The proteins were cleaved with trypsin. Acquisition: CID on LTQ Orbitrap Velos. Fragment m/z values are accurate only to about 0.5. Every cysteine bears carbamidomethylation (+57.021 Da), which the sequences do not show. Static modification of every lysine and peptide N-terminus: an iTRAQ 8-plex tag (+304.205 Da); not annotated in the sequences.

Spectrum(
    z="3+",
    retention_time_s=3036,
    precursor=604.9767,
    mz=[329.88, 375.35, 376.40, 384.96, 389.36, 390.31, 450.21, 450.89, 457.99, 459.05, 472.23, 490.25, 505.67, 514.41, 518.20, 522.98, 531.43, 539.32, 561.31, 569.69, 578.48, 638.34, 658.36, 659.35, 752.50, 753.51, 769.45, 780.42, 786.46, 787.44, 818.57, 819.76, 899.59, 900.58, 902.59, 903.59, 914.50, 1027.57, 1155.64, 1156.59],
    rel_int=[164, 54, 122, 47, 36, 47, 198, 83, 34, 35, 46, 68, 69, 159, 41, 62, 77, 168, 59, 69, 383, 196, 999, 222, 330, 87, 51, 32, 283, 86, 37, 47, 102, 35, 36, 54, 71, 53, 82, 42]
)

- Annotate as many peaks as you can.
  329.88 is y6²⁺; 375.35 is y3; 376.40 is b1; 450.21 is b5²⁺; 457.99 is y8²⁺; 472.23 is y4-H2O; 490.25 is y4; 514.41 is b6²⁺; 531.43 is y9²⁺; 539.32 is b2; 561.31 is y5; 578.48 is b7²⁺; 658.36 is y6; 659.35 is y6 isotope; 752.50 is b4; 753.51 is b4 isotope; 769.45 is y7-NH3; 786.46 is y7; 787.44 is y7 isotope; 899.59 is b5; 900.58 is b5 isotope; 914.50 is y8; 1027.57 is b6; 1155.64 is b7; 1156.59 is b7 isotope

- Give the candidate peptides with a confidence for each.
  AYVNFQQPADAER (99%)